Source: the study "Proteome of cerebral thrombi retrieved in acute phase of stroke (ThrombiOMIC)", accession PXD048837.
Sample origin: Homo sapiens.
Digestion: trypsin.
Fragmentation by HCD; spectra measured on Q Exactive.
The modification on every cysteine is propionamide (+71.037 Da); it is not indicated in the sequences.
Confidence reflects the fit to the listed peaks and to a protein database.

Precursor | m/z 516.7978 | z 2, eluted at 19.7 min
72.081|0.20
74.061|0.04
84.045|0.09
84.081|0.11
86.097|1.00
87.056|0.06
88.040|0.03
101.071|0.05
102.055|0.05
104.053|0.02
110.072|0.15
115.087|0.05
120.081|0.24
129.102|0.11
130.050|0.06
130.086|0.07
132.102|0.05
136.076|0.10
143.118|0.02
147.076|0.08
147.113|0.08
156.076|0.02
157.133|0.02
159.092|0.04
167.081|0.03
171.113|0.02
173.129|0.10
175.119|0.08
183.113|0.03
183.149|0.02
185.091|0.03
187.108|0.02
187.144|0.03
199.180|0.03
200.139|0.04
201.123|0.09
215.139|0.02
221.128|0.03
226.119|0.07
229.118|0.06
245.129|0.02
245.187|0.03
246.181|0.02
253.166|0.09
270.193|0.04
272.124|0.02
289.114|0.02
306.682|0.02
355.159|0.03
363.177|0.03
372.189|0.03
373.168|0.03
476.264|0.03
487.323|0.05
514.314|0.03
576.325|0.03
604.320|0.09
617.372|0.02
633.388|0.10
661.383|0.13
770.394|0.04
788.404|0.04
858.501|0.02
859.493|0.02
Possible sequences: {"GPHALGAPSLL": 0.55}
Observed mass: 1031.581 Da
Annotation: 86.097 -> Imm-L/I, 110.072 -> Imm-H, 604.320 -> b7, 226.119 -> internal GAP, 132.102 -> y1, 788.404 -> b9, 770.394 -> b9-H2O, 476.264 -> b5, 245.187 -> y2, 576.325 -> a7, 363.177 -> b4